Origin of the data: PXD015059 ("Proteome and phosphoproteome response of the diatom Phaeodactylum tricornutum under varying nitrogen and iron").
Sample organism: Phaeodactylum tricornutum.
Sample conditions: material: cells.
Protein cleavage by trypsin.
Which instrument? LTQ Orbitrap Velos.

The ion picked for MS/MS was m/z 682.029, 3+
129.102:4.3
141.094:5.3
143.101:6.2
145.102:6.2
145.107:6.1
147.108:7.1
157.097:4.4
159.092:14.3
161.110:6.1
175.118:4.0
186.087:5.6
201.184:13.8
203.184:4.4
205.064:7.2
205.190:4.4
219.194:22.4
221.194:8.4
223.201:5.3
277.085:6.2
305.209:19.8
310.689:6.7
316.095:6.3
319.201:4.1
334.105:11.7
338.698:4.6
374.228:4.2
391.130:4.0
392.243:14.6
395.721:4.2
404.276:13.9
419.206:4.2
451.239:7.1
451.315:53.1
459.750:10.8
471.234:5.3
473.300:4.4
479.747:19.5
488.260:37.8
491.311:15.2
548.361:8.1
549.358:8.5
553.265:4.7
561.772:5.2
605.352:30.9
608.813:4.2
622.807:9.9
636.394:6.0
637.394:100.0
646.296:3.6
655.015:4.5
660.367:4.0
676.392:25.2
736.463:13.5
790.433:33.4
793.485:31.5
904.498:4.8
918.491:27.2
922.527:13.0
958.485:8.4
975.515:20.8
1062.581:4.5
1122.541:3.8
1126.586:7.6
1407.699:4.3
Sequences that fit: {"[iTRAQ8plex]-SVNANQGM[Oxidation]EGVWK[iTRAQ8plex]": "high"}
Formula: C74[13C]14H142N24[15N]2O27S; Intensity explained: 64%; Backbone bonds with an ion: 12 of 12; From protein: Adenylate kinase active site lid domain-containing protein (PTTT1_LOCUS12853, A0A8J9T915); Protein positions: 204-216; Neutral mass: 2043.065 Da; Residues the ladder does not order: none
Peaks accounted for:
- 451.315: y1
- 637.394: y2
- 319.201: y2 2+
- 736.463: y3
- 793.485: y4
- 922.527: y5
- 1126.586: y7
- 392.243: b1
- 491.311: b2
- 605.352: b3
- 676.392: b4
- 790.433: b5
- 918.491: b6
- 975.515: b7
- 1122.541: b8
- 310.689: y2-NH3 2+
- 1062.581: y7-CH4SO
- 473.300: b2-H2O
- 958.485: b7-NH3
- 129.102: internal GV-CO
- 157.097: internal GV
- 186.087: internal NA
- 205.064: internal GM[Oxidation]
- 277.085: internal M[Oxidation]E
- 316.095: internal GM[Oxidation]E-H2O
- 334.105: internal GM[Oxidation]E
- 391.130: internal GM[Oxidation]EG
- 159.092: imm W
- 305.209: cleaved tag